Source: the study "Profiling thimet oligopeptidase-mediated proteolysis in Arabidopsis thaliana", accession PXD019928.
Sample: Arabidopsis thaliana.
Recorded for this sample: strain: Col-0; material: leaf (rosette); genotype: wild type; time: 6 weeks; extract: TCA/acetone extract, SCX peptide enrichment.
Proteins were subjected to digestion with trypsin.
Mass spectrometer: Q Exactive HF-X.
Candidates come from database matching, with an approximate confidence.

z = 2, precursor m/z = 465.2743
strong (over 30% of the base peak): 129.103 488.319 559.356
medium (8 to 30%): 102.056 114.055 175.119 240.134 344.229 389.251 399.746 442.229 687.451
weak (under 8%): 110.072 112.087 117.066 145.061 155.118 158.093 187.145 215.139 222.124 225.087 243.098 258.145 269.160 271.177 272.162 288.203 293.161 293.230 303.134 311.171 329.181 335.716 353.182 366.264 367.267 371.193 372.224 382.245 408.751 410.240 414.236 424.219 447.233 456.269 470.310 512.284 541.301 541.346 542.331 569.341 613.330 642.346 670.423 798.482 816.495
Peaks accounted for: 175.119 is y1 +R, 288.203 is y2 +I, 389.251 is y3 +T, 488.319 is y4 +V, 559.356 is y5 +A, 687.451 is y6 +K, 344.229 is y6²⁺, 816.495 is y7 +E, 408.751 is y7²⁺, 114.055 is b1 +[Acetyl]-A, 243.098 is b2 +E, 371.193 is b3 +K, 442.229 is b4 +A, 541.301 is b5 +V, 642.346 is b6 +T, 158.093 is y1-NH3, 271.177 is y2-NH3, 372.224 is y3-NH3, 470.310 is y4-H2O, 541.346 is y5-H2O, 542.331 is y5-NH3, 670.423 is y6-NH3, 335.716 is y6-NH3²⁺, 798.482 is y7-H2O, 399.746 is y7-H2O²⁺, 225.087 is b2-H2O, 353.182 is b3-H2O, 424.219 is b4-H2O, 414.236 is a4, 456.269 is prec-H2O²⁺, 187.145 is internal TI-CO, 215.139 is internal TI, 240.134 is internal EK-H2O, 258.145 is internal EK, 272.162 is internal AVT, 311.171 is internal EKA-H2O, 329.181 is internal EKA, 102.056 is imm. E, 112.087 is imm. R-NH3
Peptide candidates:
1. [Acetyl]-AEKAVTIR (confident)
Modified residues: acetylation on the N-terminus
Molecular formula: C40H72N12O13
Theoretical neutral mass: 928.5342 Da
Matched intensity: 78%
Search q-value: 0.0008
Neutral mass: 928.534 Da